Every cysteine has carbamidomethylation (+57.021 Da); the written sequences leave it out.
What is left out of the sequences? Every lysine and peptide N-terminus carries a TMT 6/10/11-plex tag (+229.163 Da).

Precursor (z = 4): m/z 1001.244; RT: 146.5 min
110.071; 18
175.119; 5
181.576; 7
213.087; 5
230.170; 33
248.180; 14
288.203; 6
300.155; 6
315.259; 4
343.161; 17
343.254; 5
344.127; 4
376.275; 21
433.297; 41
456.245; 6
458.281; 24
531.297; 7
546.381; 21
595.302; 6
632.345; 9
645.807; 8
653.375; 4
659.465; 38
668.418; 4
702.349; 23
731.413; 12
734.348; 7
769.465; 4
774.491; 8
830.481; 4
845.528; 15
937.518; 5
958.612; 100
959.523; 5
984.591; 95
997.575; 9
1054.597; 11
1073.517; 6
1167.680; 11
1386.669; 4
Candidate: IDPLTLDGLHM(+15.99)LNDPDMVLADPATEDTFRM(+15.99)DRL (prob. 0.45); IDPLTLDGLHMLNDPDM(+15.99)VLADPATEDTFRM(+15.99)DRL (prob. 0.40)
These differ only in where the modification sits.
Source protein: CREB-regulated transcription coactivator 1 (Crtc1, Q68ED7) | Position in protein: 598-630 | Species: Mus musculus | Observed mass: 4000.947 Da
Peak labels for the leading candidate:
y2 +RL 288.20
y12++ 734.35
b1 +I 343.25
b2 +D 458.28
b4 +PL 668.42
b5 +T 769.47
b7 +LD 997.58
b8 +G 1054.60
b9 +L 1167.68
y12-CH4SO++ 702.35
a1 315.26
immonium H 110.07
intact tag 230.17

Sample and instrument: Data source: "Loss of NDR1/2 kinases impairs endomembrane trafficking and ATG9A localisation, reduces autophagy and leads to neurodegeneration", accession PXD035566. Species: Mus musculus. Recorded for this sample: strain: C57BL/6J background; material: hippocampus; time: postnatal day 20; extract: total proteome (phospho-enrichment flow-through), high-pH reversed-phase fraction; tmt mix: 5 control and 5 Ndr1/2 double knockout hippocampi; fraction: high-pH fraction 4. Digestion: trypsin. Tandem mass spectra were obtained on Orbitrap Eclipse by means of HCD fragmentation.